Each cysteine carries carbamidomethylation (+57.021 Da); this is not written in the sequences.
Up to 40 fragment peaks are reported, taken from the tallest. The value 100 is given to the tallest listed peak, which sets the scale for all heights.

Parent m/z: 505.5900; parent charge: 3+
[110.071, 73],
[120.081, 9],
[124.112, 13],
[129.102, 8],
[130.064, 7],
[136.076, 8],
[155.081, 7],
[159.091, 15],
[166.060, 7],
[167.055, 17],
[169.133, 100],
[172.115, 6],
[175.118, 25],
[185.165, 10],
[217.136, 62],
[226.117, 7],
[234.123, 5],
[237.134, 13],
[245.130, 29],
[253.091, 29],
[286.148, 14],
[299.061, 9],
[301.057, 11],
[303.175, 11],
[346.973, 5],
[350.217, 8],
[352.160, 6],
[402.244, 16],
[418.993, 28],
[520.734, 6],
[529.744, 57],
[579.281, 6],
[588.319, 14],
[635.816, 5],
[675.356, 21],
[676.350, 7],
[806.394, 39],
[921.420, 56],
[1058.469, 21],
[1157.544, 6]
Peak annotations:
175.118: y1 +R
303.175: y2 +Q
402.244: y3 +V
588.319: y4 +W
675.356: y5 +S
806.394: y6 +M
921.420: y7 +D
1058.469: y8 +H
529.744: y8++
1157.544: y9 +V
579.281: y9++
635.816: y10++ +L
245.130: b2 +LM
286.148: y2-NH3
520.734: y8-H2O++
217.136: a2
237.134: internal-VH
253.091: internal-HD
350.217: internal-LVH
352.160: internal-VHD
110.071: Imm-H
159.091: Imm-W
Peptide: LMLVHDMSWVQR - 99%
Chemical formula: C67H107N19O17S2
Monoisotopic mass: 1513.7534 Da
Intensity explained: 67%
Cleavages seen: 10 of 11
Neutral mass: 1513.748 Da

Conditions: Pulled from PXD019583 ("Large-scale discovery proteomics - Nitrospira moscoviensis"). The biological material was derived from Nitrospira moscoviensis. Recorded for this sample: run type: fraction series; strain: M-1; genome: NZ_CP011801.1; material: cells; medium: NOB mineral salts medium with nitrite; setting: membrane bioreactor, steady state; extract: soluble protein fraction, high pH reversed-phase fractionated; fraction: high pH fraction 8. Proteolytic enzyme: trypsin. Instrument: Q Exactive.